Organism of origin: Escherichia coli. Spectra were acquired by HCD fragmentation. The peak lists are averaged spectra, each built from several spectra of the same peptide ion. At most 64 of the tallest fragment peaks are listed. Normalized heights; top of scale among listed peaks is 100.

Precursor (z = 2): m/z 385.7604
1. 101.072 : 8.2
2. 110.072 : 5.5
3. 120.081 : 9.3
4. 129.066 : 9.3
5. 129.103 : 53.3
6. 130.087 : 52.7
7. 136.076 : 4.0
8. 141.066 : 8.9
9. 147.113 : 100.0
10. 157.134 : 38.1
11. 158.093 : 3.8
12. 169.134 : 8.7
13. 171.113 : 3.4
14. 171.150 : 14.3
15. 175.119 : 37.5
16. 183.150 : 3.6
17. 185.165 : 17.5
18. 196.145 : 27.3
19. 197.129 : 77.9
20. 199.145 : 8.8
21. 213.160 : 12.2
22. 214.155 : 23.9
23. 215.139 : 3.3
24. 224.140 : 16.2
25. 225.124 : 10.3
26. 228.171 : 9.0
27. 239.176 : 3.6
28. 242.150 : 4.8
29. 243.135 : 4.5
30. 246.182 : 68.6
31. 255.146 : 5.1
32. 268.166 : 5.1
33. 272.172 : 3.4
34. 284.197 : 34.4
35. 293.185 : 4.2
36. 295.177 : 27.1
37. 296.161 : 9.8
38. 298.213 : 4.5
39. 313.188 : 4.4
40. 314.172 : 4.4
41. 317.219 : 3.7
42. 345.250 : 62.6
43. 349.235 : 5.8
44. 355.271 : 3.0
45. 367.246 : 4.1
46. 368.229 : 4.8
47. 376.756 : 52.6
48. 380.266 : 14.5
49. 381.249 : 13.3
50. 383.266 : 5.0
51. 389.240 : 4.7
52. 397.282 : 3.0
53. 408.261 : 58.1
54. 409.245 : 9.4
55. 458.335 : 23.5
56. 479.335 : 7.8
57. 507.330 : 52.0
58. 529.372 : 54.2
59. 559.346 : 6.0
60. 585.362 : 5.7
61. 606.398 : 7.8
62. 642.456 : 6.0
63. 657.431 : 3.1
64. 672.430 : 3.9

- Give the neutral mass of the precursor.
  Taking the proton mass 1.00728 off the m/z and then multiplying by 2 gives 769.506 Da.

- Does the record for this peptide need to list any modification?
  No modification to report.

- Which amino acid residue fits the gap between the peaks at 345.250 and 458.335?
  The two peaks differ by 113.085; this matches leucine or isoleucine (L/I), residue mass 113.084.

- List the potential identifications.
  QLAIVVK
Confidence in the match: 99%

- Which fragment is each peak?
  y1 147.113
y2 246.182
y3 345.250
b4-H2O 408.261
y5 529.372
y1-H2O 129.103
y1-NH3 130.087
precursor-H2O++ 376.756
b5-H2O 507.330
int(AIV) 284.197
b3-H2O 295.177
a2 214.155
y4 458.335
int(IV-CO) 185.165
b2-H2O 224.140
int(VV-CO) 171.150
int(IV) 213.160
b2-NH3 225.124
b3-NH3 296.161
b4-NH3 409.245
y2-H2O 228.171
int(VV) 199.145
a1 101.072
b6-H2O 606.398
y6 642.456
int(AIVV) 383.266
b2 242.150
int(LAI) 298.213
b3 313.188
int(LAIV) 397.282